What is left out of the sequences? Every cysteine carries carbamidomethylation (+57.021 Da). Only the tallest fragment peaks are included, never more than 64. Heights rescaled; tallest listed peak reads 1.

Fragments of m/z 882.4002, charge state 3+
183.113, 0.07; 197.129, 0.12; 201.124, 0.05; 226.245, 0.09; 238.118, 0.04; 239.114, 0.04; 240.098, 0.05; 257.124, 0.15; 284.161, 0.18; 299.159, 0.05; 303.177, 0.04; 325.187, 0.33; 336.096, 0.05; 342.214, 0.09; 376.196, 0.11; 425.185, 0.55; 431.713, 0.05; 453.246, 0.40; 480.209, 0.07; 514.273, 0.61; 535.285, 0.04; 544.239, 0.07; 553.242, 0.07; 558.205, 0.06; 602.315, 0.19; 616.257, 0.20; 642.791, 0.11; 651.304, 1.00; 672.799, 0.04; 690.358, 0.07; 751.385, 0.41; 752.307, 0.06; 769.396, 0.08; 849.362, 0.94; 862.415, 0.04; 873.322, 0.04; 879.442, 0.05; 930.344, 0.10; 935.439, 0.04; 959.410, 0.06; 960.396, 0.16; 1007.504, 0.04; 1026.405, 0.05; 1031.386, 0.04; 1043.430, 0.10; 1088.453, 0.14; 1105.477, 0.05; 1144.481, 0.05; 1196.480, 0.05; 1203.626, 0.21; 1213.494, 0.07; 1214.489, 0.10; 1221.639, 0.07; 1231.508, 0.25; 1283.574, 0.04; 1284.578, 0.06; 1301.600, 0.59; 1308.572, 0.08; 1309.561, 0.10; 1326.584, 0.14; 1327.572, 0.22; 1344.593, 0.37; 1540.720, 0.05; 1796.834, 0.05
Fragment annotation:
303.177	y2+ +QR
514.273	y4+ +PN
752.307	y6+ +GT(+79.97)
849.362	y7+ +P
425.185	y7++
1105.477	y9+ +QQ
553.242	y9++
1301.600	y11+ +PV
651.304	y11++
201.124	b2+ +VT
1231.508	b12+
1344.593	b13+ +L
1540.720	b15+ +PV
1796.834	b17+ +QQ
299.159	y5-H3PO4++
751.385	y7-H3PO4+
376.196	y7-H3PO4++
879.442	y8-H3PO4+
959.410	y8-H2O+
960.396	y8-NH3+
480.209	y8-H2O++
1007.504	y9-H3PO4+
1088.453	y9-NH3+
544.239	y9-H2O++
1203.626	y11-H3PO4+
1284.578	y11-NH3+
602.315	y11-H3PO4++
642.791	y11-NH3++
183.113	b2-H2O+
284.161	b3-H2O+
1213.494	b12-H2O+
1214.489	b12-NH3+
1326.584	b13-H2O+
1327.572	b13-NH3+
197.129	int. PV
257.124	int. QQ
325.187	int. PVQ
336.096	int. PGT(+79.97)
453.246	int. PVQQ
558.205	int. PSEED
Best match: VTTPSEEDSNNGLPVQQPGT(+79.97)PNQR
Confidence: 0.90
PTMs: phosphorylation on T20; Calculated mass: 2644.1766 Da; Precursor error: +0.8 ppm; Matched intensity: 84%; Bond coverage: 8 of 23

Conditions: The sample derives from Arabidopsis thaliana. Recorded for this sample: strain: Col-0; genotype: wild type; material: shoot; treatment: abscisic acid (ABA); dose: 50 µM; time: 90 min; extract: phosphopeptide enrichment (HAMMOC). Proteolytic enzyme: trypsin. Fragment spectra were generated by HCD and measured on Q Exactive.